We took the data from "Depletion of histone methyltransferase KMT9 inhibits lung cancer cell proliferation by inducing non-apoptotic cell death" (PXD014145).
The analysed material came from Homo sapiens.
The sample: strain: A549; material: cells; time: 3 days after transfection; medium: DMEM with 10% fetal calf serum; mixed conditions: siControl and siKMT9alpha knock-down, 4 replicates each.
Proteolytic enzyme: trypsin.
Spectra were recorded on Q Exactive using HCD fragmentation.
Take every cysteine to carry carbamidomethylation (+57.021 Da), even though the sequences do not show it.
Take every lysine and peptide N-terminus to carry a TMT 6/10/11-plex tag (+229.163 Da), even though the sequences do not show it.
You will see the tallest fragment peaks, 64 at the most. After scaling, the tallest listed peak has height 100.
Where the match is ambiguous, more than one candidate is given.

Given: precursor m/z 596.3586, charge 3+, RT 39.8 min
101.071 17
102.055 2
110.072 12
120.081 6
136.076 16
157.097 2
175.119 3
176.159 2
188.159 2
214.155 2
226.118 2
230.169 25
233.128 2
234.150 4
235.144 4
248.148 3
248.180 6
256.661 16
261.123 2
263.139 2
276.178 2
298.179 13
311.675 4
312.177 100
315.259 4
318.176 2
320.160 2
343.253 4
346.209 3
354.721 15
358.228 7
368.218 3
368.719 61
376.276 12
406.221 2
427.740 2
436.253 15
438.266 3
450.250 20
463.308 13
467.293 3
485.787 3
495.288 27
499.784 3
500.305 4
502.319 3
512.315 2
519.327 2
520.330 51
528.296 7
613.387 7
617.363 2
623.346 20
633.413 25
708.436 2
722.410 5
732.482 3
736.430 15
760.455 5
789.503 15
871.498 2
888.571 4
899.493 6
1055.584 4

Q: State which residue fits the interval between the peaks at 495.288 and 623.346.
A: The spacing comes out at 128.058. That corresponds to glutamine (Q), residue mass 128.059.

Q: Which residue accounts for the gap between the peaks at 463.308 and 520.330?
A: The match is glycine (G): gap 57.022, residue mass 57.021.

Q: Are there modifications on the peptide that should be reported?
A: None.

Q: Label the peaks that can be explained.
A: 101.071: imm(Q), 110.072: imm(H), 136.076: imm(Y), 157.097: int(VG), 230.169: cleaved tag, 235.144: int(YV-CO), 248.148: b(2)++, 263.139: int(YV), 312.177: b(3)++, 320.160: int(YVG), 358.228: b(1), 368.719: b(4)++, 376.276: y(1), 450.250: b(5)++, 463.308: y(2), 467.293: a(2), 495.288: b(2), 499.784: b(6)++, 502.319: y(3)-H2O, 520.330: y(3), 528.296: b(7)++, 623.346: b(3), 633.413: y(4), 708.436: a(4), 732.482: y(5), 736.430: b(4), 789.503: y(6), 871.498: a(5), 888.571: y(7), 899.493: b(5), 1055.584: b(7)

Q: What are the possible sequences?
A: QHQLYVGVLGSK
Chance of being right: 99%

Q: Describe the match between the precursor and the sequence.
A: +1.8 ppm, based on a calculated m/z of 596.3575.

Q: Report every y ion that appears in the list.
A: y1, y2, y3, y4, y5, y6 and y7.

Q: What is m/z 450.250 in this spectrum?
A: m/z 450.250 is identified as b(5)++, representing the first 5 residues (QHQLY), charge 2+.